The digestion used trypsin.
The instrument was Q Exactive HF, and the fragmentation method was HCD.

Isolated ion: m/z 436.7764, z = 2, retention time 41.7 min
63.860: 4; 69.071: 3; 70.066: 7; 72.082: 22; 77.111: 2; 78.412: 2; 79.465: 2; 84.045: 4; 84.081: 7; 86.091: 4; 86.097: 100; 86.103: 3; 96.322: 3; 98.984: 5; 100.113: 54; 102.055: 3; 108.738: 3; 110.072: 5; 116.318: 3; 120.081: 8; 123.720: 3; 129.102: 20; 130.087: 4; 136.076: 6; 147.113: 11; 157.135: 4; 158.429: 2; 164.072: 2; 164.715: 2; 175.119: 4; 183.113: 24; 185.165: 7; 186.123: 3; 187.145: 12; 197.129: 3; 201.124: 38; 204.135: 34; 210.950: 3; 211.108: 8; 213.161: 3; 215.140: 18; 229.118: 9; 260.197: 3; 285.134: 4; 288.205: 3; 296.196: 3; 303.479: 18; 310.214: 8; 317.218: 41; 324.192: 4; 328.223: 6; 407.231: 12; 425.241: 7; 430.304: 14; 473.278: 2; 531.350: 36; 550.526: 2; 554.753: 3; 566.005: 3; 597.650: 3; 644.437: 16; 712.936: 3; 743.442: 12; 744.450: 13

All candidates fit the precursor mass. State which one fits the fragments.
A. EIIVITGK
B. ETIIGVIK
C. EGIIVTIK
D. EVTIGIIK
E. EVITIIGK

E fits best.

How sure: high
Matched peaks: 72.08 imm V, 84.05 imm E-18, 84.08 imm K-17, 86.10 imm L/I, 102.06 a1, 129.10 y1-18, 130.09 y1-17, 147.11 y1, 185.17 int(VI-28), 186.12 y2-18, 187.15 int(IT-28), 197.13 int(IT-18), 201.12 a2, 204.14 y2, 211.11 b2-18, 213.16 int(VI), 215.14 int(IT), 229.12 b2, 310.21 int(ITI-18), 317.22 y3, 324.19 b3-18, 328.22 int(ITI), 425.24 b4-18, 430.30 y4, 531.35 y5, 644.44 y6